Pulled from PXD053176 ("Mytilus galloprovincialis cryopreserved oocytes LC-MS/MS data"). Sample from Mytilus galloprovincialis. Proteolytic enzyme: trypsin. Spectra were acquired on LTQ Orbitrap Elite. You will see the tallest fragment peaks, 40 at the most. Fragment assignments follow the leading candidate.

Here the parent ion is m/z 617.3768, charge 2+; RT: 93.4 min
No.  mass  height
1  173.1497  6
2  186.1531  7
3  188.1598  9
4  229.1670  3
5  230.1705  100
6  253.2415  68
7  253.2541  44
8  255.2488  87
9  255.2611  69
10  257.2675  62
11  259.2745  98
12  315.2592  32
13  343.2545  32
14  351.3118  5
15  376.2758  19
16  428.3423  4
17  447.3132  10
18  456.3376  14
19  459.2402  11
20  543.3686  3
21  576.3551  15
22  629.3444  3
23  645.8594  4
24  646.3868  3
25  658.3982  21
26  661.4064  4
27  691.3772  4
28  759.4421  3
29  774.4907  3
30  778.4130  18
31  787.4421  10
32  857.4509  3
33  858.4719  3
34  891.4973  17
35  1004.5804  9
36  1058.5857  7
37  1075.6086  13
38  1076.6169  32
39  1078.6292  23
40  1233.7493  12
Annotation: 230.1705 intact tag, 343.2545 b1, 315.2592 a1, 658.3982 b4, 376.2758 y1, 778.4130 y5, 891.4973 y6, 576.3551 y3, 456.3376 b2, 1233.7493 parent, 447.3132 y2, 787.4421 b5, 691.3772 y4, 428.3423 a2, 759.4421 a5, 858.4719 b6, 543.3686 b3
First choice: (tmt)-LLSDEAK(tmt) (confident, 99%)
Modified residues: a TMT 6/10/11-plex tag on the N-terminus and a TMT 6/10/11-plex tag on K7; Calculated mass: 1232.7382 Da; Mass error: +0.7 ppm; Explained intensity: 35%; Backbone bonds with an ion: 6 of 6; Protein: Methylmalonyl-CoA epimerase, mitochondrial (MGAL_10B055884, A0A8B6GJD7); Residues: 175-181; Taxon: Mytilus galloprovincialis; Stretches of unproven order: none